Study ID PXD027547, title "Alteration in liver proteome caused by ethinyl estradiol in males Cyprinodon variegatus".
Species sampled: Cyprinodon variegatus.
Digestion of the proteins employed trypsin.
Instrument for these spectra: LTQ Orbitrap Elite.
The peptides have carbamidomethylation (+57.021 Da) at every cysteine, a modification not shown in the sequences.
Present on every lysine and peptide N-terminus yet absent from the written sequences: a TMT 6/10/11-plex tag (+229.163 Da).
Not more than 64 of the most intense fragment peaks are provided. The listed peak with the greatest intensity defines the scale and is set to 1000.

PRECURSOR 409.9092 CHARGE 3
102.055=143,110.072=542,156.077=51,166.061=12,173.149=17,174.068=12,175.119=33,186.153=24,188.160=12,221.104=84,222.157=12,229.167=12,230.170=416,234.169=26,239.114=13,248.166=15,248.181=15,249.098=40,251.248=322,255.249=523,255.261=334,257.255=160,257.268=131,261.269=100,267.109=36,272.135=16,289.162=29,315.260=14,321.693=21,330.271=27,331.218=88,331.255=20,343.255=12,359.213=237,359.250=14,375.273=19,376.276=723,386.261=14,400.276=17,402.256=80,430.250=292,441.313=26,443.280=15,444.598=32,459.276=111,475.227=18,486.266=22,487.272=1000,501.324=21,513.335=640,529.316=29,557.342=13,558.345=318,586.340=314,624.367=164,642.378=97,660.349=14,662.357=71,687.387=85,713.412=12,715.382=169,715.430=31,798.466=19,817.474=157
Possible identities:
#1 EAGVEHK [near certain]
Molecular formula: C48[13C]8H92N12[15N]2O16; Calculated monoisotopic mass: 1226.7025 Da; Precursor mass error: +2.7 ppm; Explained intensity: 69%; Cleavages seen: 6 of 6; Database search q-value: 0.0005; Organism: Cyprinodon variegatus; Order not shown by the fragments: none
Ions assigned: [(376.276, "y1"), (513.335, "y2"), (642.378, "y3"), (321.693, "y3++"), (798.466, "y5"), (359.213, "b1"), (430.250, "b2"), (487.272, "b3"), (586.340, "b4"), (715.382, "b5"), (359.250, "y1-NH3"), (624.367, "y3-H2O"), (331.218, "a1"), (402.256, "a2"), (459.276, "a3"), (558.345, "a4"), (687.387, "a5"), (239.114, "internal-EH-CO"), (249.098, "internal-EH-H2O"), (267.109, "internal-EH"), (102.055, "imm E"), (110.072, "imm H"), (230.170, "tag ion")]